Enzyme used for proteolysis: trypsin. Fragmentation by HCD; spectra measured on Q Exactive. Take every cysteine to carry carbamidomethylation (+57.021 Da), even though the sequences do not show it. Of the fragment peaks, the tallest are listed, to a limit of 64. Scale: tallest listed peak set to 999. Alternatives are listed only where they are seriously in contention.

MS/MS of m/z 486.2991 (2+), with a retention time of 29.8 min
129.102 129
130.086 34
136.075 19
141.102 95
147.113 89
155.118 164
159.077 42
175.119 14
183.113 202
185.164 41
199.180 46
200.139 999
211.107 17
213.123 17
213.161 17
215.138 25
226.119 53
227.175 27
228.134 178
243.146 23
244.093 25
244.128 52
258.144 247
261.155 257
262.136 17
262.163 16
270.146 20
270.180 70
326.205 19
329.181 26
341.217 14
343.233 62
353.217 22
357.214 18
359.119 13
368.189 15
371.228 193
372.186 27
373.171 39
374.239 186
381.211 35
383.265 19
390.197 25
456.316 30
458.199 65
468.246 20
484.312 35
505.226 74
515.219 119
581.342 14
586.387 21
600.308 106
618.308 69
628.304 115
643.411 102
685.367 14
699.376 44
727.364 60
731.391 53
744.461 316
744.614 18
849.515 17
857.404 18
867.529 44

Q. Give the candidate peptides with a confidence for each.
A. NITGVIINK
Match confidence: 0.99

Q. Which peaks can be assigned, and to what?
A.
y1-H2O 129.102
y1-NH3 130.086
y1 147.113
internal-TG 159.077
internal-VI-CO 185.164
internal-II-CO 199.180
a2 200.139
b2-NH3 211.107
internal-VI 213.161
internal-IT 215.138
internal-II 227.175
b2 228.134
y2-H2O 243.146
y2-NH3 244.128
internal-TGV 258.144
y2 261.155
internal-GVI 270.180
b3 329.181
internal-IIN 341.217
y3-NH3 357.214
b4-H2O 368.189
internal-ITGV 371.228
y3 374.239
internal-GVII 383.265
b5-NH3 468.246
y5 586.387
y6 643.411
y7 744.461